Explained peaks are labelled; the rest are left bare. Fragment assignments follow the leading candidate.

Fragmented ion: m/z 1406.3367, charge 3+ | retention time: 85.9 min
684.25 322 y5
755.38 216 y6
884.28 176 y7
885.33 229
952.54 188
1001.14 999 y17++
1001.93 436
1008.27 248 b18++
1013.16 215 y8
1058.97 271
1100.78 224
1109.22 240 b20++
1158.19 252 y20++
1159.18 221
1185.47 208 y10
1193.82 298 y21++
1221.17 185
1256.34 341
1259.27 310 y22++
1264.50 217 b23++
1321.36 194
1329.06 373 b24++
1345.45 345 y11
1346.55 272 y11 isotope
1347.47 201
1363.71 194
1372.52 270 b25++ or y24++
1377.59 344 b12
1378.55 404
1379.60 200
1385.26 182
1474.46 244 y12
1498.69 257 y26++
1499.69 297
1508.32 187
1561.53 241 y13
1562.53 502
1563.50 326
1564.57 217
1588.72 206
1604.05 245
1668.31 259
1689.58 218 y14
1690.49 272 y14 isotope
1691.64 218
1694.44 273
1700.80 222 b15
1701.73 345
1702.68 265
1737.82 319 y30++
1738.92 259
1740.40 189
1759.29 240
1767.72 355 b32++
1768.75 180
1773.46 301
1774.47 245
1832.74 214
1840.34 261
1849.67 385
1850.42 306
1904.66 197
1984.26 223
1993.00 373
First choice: EVIEAMASFNERPLIMALSNPTLQSEC(cam)TAEEAYTWSK - very strong
Formula: C183H286N46O62S3 | Calculated mass: 4215.9803 Da | Error: +1.9 ppm | Share of listed intensity explained: 42% | Bonds covered: 17 of 36 | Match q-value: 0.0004

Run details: Proteins were cut into peptides with trypsin. Fragmentation type: CID. Fragments were measured at unit resolution, so match them within 0.5 m/z.